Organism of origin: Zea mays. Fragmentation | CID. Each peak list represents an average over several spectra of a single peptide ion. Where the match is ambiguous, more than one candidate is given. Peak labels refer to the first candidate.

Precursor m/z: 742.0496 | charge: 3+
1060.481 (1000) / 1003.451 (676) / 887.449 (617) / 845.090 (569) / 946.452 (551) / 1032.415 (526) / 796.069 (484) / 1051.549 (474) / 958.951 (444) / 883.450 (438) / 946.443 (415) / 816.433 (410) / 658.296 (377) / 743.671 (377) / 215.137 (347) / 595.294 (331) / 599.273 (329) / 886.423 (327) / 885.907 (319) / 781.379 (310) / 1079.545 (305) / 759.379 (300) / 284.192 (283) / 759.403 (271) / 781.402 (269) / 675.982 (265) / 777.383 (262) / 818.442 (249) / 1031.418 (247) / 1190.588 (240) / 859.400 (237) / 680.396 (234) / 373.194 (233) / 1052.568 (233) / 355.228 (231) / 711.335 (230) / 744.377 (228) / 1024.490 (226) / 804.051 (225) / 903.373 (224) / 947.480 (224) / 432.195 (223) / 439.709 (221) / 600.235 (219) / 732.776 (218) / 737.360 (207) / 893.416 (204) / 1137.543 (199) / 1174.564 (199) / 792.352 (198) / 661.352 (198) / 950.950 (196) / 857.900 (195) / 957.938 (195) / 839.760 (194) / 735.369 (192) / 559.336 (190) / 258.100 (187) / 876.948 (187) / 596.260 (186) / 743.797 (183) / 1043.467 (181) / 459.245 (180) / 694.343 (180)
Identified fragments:
mz,ion
744.377,y7
859.400,y8 +D
946.443,y9 +S
1003.451,y10 +G
1060.481,y11 +G
885.907,y17^2
284.192,b3 +VLA
1051.549,b10
355.228,internal LAVA
711.335,internal PELEEL
886.423,y17^2 13C
1052.568,b10 13C
Putative IDs:
1) VLAVAPELEELGGSDDSNAPLK [probable]
Modifications: none | Share of listed intensity explained: 24%